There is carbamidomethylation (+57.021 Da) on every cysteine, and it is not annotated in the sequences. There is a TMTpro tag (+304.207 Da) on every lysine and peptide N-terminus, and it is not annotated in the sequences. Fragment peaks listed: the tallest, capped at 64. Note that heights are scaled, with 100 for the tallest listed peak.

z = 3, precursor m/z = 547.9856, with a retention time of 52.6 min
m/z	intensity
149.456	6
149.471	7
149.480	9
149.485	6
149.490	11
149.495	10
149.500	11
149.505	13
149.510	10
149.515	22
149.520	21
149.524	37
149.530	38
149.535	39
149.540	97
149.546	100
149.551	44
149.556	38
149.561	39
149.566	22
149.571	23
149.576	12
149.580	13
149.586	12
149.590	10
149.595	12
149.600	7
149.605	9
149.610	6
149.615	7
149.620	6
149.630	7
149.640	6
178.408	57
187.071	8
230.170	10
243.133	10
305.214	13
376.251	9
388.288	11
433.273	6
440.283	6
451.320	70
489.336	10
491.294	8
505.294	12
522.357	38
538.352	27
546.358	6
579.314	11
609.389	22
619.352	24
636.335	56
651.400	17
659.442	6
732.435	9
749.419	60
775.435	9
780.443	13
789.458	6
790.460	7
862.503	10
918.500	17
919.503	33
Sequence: AEMLLEEAK
Chance of being right: 99%
Mods: only the fixed ones
Precursor error: +2.8 ppm
Intensity explained: 23%
Backbone bonds with an ion: 8 of 8
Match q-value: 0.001
From protein: Laminin subunit beta-1 (LAMB1, P07942)
Residues: 1571-1579
Observed mass: 1640.935 Da
Order not shown by the fragments: none
Peak annotations: 451.320 [y1]; 522.357 [y2]; 651.400 [y3]; 780.443 [y4]; 376.251 [b1]; 505.294 [b2]; 636.335 [b3]; 749.419 [b4]; 862.503 [b5]; 305.214 [tag ion]

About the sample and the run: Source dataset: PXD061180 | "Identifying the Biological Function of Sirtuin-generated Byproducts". Organism of origin: Homo sapiens. The enzyme used for digestion was trypsin. Spectra were acquired by HCD fragmentation; the instrument was Orbitrap Fusion Lumos.